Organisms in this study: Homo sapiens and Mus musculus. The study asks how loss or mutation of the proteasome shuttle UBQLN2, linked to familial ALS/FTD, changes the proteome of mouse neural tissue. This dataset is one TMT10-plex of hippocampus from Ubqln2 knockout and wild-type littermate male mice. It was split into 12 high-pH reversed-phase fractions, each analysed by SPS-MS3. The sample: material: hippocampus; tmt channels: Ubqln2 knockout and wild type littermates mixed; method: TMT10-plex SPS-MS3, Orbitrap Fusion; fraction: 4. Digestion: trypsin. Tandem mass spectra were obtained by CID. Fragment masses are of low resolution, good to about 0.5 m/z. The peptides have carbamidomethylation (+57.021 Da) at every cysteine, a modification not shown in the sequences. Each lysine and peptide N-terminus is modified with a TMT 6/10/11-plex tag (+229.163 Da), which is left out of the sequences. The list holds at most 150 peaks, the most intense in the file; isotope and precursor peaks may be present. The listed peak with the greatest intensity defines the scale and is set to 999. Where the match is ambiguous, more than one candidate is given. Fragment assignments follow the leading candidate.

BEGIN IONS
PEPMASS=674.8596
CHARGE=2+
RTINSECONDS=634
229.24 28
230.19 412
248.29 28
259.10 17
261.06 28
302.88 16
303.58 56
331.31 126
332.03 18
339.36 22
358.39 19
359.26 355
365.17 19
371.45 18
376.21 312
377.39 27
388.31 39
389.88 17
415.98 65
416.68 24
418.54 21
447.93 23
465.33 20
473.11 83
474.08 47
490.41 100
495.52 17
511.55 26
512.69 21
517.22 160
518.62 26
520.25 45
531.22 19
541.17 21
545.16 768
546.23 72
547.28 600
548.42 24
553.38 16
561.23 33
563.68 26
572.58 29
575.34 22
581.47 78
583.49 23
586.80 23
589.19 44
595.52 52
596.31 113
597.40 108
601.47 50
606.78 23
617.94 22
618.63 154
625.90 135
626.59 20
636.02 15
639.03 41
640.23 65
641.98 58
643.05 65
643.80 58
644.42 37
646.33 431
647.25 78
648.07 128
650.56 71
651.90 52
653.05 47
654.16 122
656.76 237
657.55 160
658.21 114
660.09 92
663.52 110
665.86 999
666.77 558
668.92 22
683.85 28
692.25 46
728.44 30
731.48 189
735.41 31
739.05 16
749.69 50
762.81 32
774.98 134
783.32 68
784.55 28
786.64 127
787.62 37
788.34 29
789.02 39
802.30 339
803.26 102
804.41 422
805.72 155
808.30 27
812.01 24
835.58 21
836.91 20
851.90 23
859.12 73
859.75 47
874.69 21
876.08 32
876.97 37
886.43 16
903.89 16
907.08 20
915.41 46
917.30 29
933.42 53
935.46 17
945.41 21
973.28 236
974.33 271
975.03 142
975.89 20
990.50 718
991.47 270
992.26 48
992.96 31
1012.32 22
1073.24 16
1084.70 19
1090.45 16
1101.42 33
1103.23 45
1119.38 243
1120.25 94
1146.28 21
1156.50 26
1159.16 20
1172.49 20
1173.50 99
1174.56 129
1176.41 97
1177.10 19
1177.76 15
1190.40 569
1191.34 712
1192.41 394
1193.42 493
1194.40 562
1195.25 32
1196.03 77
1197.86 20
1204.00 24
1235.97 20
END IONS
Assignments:
376.21: y1 +K
490.41: y2 +N
547.28: y3 +G
804.41: y6 +EGA
933.42: y7 +E
990.50: y8 +G
359.26: b1 +E
545.16: b3 +GE
802.30: b6 +EGA
915.41: y7-H2O
517.22: a3
945.41: a8
665.86: parent-H2O²⁺
377.39: y1+i
546.23: b3+i
548.42: y3+i
803.26: b6+i
991.47: y8+i
Likeliest peptide: EGEEGAGNK, probability 0.99
Bonds covered: 6 of 8
From protein: Protein PBDC1 (Pbdc1, Q9D0B6)
Protein positions: 166-174
Precursor neutral mass: 1347.705 Da